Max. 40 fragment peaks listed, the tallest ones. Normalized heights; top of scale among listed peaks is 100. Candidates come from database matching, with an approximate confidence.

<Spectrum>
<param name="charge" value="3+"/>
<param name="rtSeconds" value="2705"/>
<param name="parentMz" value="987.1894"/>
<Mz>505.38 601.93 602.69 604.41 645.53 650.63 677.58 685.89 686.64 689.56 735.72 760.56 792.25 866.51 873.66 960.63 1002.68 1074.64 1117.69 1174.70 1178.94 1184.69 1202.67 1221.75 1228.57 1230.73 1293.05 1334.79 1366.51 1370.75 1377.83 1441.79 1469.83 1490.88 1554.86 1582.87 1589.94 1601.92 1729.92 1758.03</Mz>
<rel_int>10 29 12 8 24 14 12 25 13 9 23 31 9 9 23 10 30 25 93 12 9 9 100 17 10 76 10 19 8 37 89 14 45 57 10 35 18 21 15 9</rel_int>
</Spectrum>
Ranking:
#1 DLFEVARENQPAVLFIDEIDAIASKR [very high]
Mods: none | Explained intensity: 88% | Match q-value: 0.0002
Assigned peaks: b4 at 505.38, b10^2 at 601.93, b5 at 604.41, y6 at 645.53, b11^2 at 650.63, b12^2 at 685.89, y12^2 at 689.56, b13^2 at 735.72, y7 at 760.56, b14^2 at 792.25, y8 at 873.66, b8 at 960.63, y9 at 1002.68, b9 at 1074.64, y10 at 1117.69, a10 at 1174.70, y21^2 at 1178.94, b10-18 or b21-18^2 at 1184.69, b10 at 1202.67, y22^2 at 1228.57, y11 at 1230.73, y23^2 at 1293.05, y24^2 at 1366.51, b12 at 1370.75, y12 at 1377.83, b13 at 1469.83, y13 at 1490.88, b14 at 1582.87, y14 at 1589.94, b15 at 1729.92, y16 at 1758.03

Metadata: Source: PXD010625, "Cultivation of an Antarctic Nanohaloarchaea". The study cultivates the Antarctic nanohaloarchaeon Candidatus Nanohaloarchaeum antarcticus and shows it depends on the haloarchaeal host Halorubrum lacusprofundi. Proteomics of an enrichment co-culture rich in the nanohaloarchaeon assessed its metabolic pathways and the very large SPEARE protein. Protein from one culture was separated by gel electrophoresis into molecular-weight slices, and each slice was analysed. Protease: trypsin. The instrument was Orbitrap Fusion Lumos. MS2 resolution: low (0.5 m/z tolerance).